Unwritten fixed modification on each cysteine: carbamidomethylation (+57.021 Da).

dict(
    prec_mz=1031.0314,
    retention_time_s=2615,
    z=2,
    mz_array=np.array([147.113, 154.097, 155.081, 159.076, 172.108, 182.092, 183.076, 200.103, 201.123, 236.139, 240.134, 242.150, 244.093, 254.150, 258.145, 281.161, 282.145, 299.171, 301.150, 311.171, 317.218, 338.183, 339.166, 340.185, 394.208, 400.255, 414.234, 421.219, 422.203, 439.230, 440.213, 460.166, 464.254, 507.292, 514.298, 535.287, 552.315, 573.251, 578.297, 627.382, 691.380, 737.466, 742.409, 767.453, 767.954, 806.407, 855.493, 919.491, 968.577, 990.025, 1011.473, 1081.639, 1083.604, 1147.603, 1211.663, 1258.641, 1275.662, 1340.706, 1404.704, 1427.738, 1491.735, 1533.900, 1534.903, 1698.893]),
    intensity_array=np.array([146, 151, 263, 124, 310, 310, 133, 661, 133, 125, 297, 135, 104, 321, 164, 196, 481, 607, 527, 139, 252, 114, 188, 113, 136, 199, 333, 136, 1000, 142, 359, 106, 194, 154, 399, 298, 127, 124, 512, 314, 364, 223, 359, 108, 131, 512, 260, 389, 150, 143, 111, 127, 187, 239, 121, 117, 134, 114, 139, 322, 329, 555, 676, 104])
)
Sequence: QAVGTLSEQDIIDINM(+15.99)GLK - 0.99
PTMs: oxidation on M16 | Chemical formula: C87H149N23O32S | Calculated mass: 2060.0460 Da | Intensity explained: 64% | Protein match: Outer membrane protein TolC (tolC, B6ELZ6) | Protein positions: 415-433 | Residues whose order the peaks leave open: Q1-A2, G4-L6, D10-I11, G17-L18
Marked peaks: 147.113 [y1] | 317.218 [y3] | 464.254 [y4] | 578.297 [y5] | 691.380 [y6] | 806.407 [y7] | 919.491 [y8] | 1147.603 [y10] | 1275.662 [y11] | 1404.704 [y12] | 1491.735 [y13] | 200.103 [b2] | 299.171 [b3] | 400.255 [y4-CH4SO] | 514.298 [y5-CH4SO] | 627.382 [y6-CH4SO] | 742.409 [y7-CH4SO] | 855.493 [y8-CH4SO] | 968.577 [y9-CH4SO] | 1083.604 [y10-CH4SO] | 1211.663 [y11-CH4SO] | 1258.641 [y11-NH3] | 1340.706 [y12-CH4SO] | 1427.738 [y13-CH4SO] | 1698.893 [y16-CH4SO] | 182.092 [b2-H2O] | 183.076 [b2-NH3] | 281.161 [b3-H2O] | 282.145 [b3-NH3] | 338.183 [b4-H2O] | 339.166 [b4-NH3] | 439.230 [b5-H2O] | 440.213 [b5-NH3] | 552.315 [b6-H2O] | 1011.473 [b10-H2O] | 172.108 [a2] | 159.076 [internal-GT] | 201.123 [internal-LS] | 240.134 [internal-VGT-H2O] | 244.093 [internal-QD] | 258.145 [internal-VGT] | 460.166 [internal-SEQD]
Probably mixed in: TAQILPEIISKEPLGPVVR, 2+, precursor 1030.61. Ions: 301.150 [b3] | 414.234 [b4] | 737.466 [y7] | 1081.639 [y10] | 1533.900 [y14]

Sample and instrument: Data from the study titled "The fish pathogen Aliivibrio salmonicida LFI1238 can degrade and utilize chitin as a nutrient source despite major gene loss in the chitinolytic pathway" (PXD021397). Biological source: Aliivibrio salmonicida LFI1238. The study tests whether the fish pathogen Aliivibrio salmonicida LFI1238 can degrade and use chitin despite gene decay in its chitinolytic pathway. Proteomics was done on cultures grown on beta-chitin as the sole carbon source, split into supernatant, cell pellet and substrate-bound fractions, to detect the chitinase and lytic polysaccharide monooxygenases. Protein digestion was performed with trypsin. Peptides were fragmented with HCD and the spectra were recorded on Q Exactive.